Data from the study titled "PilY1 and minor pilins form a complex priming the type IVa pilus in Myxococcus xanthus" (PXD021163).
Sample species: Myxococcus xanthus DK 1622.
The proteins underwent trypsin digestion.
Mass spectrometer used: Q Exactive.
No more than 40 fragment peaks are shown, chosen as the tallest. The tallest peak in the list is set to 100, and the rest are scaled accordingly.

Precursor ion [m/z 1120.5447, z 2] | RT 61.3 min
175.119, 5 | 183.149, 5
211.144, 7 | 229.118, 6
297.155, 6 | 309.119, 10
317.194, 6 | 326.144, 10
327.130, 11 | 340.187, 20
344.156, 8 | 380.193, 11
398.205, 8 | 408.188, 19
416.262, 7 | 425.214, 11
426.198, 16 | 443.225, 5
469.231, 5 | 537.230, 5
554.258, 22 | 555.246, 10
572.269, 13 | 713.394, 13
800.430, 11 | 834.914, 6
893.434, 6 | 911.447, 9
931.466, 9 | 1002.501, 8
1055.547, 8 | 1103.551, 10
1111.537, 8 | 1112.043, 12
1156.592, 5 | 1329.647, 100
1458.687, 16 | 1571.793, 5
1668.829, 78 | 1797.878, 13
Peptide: QGGTVEPLEPETAMSPAEVAAR (prob. 99%)
Molecular formula: C94H154N26O35S; Share of listed intensity explained: 86%; Backbone bonds with an ion: 13 of 21; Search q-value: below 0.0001; Protein's organism: Myxococcus xanthus; Neutral mass: 2239.075 Da; Order not fixed by the main ion series: Q1-T4, P7-L8, P10-E11, P16-E18
Marked peaks:
m/z 175.119: y1
m/z 183.149: internal-PL-CO
m/z 211.144: internal-PL
m/z 229.118: internal-VE
m/z 317.194: y3
m/z 326.144: b4-H2O
m/z 327.130: b4-NH3
m/z 340.187: internal-EPL
m/z 344.156: b4
m/z 416.262: y4
m/z 425.214: b5-H2O
m/z 426.198: b5-NH3
m/z 443.225: b5
m/z 469.231: internal-EPLE
m/z 554.258: b6-H2O
m/z 555.246: b6-NH3
m/z 572.269: b6
m/z 713.394: y7
m/z 800.430: y8
m/z 834.914: y16(2+)
m/z 893.434: b9-H2O
m/z 911.447: b9
m/z 931.466: y9
m/z 1002.501: y10
m/z 1103.551: y11
m/z 1111.537: precursor-H2O(2+)
m/z 1112.043: precursor-NH3(2+)
m/z 1329.647: y13
m/z 1458.687: y14
m/z 1668.829: y16
m/z 1797.878: y17